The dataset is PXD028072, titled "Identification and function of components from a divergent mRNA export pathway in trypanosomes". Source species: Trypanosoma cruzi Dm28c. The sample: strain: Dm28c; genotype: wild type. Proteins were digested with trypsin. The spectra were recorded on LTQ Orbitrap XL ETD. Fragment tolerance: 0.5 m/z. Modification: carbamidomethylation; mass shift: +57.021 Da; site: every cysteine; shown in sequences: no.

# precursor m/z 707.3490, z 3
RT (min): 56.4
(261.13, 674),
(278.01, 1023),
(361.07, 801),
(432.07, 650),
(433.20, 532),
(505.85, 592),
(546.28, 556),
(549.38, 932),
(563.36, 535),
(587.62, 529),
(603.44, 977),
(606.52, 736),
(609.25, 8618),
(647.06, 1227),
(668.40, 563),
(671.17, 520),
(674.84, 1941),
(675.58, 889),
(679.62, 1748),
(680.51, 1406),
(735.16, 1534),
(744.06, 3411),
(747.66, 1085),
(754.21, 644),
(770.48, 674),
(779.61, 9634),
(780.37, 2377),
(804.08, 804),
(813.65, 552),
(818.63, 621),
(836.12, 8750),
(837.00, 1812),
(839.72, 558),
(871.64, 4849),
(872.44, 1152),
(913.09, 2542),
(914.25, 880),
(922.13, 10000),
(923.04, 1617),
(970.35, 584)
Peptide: YNTALAEM[Oxidation]LSDDHLELIR (confidence 99%)
PTMs: oxidation on M8 | Molecular formula: C91H146N24O32S | Monoisotopic mass: 2119.0256 Da | Error: -0.2 ppm | Matched intensity: 59% | Cleavages seen: 8 of 17 | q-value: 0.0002 | Taxon: Trypanosoma cruzi | Order not fixed by the main ion series: Y1-N2, M8-L9, D11-R18
Annotation:
| m/z | ion |
|---|---|
| 505.85 | y8(2+) |
| 549.38 | y9(2+) |
| 679.62 | y11(2+) |
| 744.06 | y12(2+) |
| 779.61 | y13(2+) |
| 836.12 | y14(2+) |
| 871.64 | y15(2+) |
| 922.13 | y16(2+) |
| 278.01 | b2 |
| 563.36 | b5 |
| 770.48 | y13-18(2+) |
| 913.09 | y16-18(2+) |
| 261.13 | b2-17 |
| 432.07 | b4-18 |
| 546.28 | b5-17 |